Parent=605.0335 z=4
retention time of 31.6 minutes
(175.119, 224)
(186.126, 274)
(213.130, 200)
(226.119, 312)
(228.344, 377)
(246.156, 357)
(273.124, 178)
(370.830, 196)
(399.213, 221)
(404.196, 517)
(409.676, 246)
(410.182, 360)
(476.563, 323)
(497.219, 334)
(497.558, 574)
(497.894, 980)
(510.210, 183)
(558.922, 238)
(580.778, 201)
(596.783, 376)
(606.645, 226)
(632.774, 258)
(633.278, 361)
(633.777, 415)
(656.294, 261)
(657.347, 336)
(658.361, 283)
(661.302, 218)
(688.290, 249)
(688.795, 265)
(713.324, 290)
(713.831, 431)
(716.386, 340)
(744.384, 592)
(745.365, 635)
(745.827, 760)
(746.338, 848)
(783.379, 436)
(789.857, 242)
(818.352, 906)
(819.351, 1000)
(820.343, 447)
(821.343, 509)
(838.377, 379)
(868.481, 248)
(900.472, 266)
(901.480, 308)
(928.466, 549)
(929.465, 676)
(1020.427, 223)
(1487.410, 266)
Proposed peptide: IRLC(+57.02)NSPSPQM(+15.99)NGKPC(+57.02)EGEAR, strong, 90%
Modifications: carbamidomethylation on C4, oxidation on M11 and carbamidomethylation on C16
Elemental formula: C96H161N33O34S3
Calculated monoisotopic mass: 2416.1046 Da
Bond coverage: 7 of 20
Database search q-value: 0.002
Measured neutral mass: 2416.105 Da
Order not shown by the fragments: I1-N5, P7-S8, P9-Q10, M11-K14, P15-E19
Labelled peaks:
* 175.119 = y1
* 246.156 = y2
* 409.676 = y7++
* 497.219 = y13+++
* 497.558 = y13+++ M+1
* 497.894 = y13+++ M+2
* 632.774 = y11++
* 633.278 = y11++ M+1
* 633.777 = y11++ M+2
* 657.347 = b5
* 688.290 = y12-NH3++
* 688.795 = y12-NH3++ M+1
* 716.386 = a6
* 744.384 = b6
* 818.352 = y7
* 900.472 = a8
* 928.466 = b8

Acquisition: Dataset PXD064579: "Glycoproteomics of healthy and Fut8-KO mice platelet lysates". Sample: Mus musculus. Protein digestion was performed with trypsin. How were the spectra acquired? On Orbitrap Exploris 480, using HCD.